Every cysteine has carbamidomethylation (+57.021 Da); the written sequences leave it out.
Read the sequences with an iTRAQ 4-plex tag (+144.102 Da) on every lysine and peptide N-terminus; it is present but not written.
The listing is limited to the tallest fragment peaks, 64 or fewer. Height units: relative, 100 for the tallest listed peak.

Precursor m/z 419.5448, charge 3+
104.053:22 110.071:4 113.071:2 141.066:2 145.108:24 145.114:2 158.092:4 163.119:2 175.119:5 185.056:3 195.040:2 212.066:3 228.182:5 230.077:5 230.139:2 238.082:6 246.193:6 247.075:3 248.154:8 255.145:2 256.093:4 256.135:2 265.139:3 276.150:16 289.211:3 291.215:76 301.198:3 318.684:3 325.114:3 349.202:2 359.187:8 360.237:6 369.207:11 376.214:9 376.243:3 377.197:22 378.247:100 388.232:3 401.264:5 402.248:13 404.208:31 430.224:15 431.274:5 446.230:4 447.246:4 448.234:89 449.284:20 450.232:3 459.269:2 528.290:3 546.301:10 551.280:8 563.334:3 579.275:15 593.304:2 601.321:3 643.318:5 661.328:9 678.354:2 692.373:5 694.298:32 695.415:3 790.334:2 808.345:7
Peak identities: 378.247 [y2], 448.234 [b3], 291.215 [y1], 694.298 [b5], 145.108 [cleaved tag], 377.197 [b2], 104.053 [Imm-M], 449.284 [y3], 276.150 [b1], 430.224 [b3-H2O], 579.275 [b4], 546.301 [y4-NH3], 661.328 [y5-NH3], 359.187 [b2-H2O], 248.154 [a1], 551.280 [a4], 808.345 [b6], 360.237 [y2-H2O], 230.077 [int(DN)], 431.274 [y3-H2O], 247.075 [int(MD)], 790.334 [b6-H2O], 349.202 [a2], 678.354 [y5]
Candidate: MTAMDNASK
Match probability: 99%
Competing matches: none
PTMs: only the fixed ones | Chemical formula: C45[13C]6H89N13[15N]2O17S2 | Bonds covered: 8 of 8 | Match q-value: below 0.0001 | Species: Mus musculus | Neutral mass: 1255.613 Da | Residues the ladder does not order: none

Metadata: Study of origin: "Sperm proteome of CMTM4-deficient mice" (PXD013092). Derived from Mus musculus. Cleaved with trypsin. Acquired on Q Exactive.